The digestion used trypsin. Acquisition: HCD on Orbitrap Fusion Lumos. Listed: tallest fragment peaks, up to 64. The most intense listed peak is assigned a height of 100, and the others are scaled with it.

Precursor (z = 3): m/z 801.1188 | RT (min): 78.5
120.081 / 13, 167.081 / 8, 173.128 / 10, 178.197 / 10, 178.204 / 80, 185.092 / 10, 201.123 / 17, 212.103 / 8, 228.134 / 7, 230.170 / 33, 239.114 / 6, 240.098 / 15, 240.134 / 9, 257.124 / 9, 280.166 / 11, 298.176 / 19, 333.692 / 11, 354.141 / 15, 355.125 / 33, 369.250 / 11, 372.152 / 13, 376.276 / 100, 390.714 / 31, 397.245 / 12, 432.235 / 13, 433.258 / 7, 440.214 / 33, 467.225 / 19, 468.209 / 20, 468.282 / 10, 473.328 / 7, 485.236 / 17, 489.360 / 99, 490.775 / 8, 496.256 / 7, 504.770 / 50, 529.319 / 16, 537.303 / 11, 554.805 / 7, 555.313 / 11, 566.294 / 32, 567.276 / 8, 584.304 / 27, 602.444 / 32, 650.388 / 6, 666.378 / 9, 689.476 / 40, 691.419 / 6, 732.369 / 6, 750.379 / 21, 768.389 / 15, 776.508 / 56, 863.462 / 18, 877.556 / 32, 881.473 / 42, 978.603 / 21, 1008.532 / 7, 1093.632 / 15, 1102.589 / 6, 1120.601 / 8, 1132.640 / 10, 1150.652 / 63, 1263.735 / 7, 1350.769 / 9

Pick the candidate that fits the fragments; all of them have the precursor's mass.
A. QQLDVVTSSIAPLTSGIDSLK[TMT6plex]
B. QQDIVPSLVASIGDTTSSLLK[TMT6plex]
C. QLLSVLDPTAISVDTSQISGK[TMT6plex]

Chosen: B (QQDIVPSLVASIGDTTSSLLK[TMT6plex]). Totals of matched b and y ions: 6 for A, 17 for B and 1 for C.

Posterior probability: 99%
Peaks accounted for:
m/z 376.276: y1
m/z 489.360: y2
m/z 602.444: y3
m/z 689.476: y4
m/z 776.508: y5
m/z 877.556: y6
m/z 978.603: y7
m/z 1093.632: y8
m/z 1150.652: y9
m/z 1263.735: y10
m/z 1350.769: y11
m/z 257.124: b2
m/z 372.152: b3
m/z 485.236: b4
m/z 584.304: b5
m/z 768.389: b7
m/z 881.473: b8
m/z 1132.640: y9-18
m/z 239.114: b2-18
m/z 240.098: b2-17
m/z 354.141: b3-18
m/z 355.125: b3-17
m/z 467.225: b4-18
m/z 468.209: b4-17
m/z 566.294: b5-18
m/z 567.276: b5-17
m/z 750.379: b7-18
m/z 863.462: b8-18
m/z 1120.601: b11-18
m/z 167.081: int. PS-18
m/z 173.128: int. SL-28
m/z 185.092: int. PS
m/z 201.123: int. SL
m/z 280.166: int. PSL-18
m/z 298.176: int. PSL
m/z 397.245: int. IVPS
m/z 468.282: int. PSLVA
m/z 555.313: int. PSLVAS
m/z 230.170: cleaved tag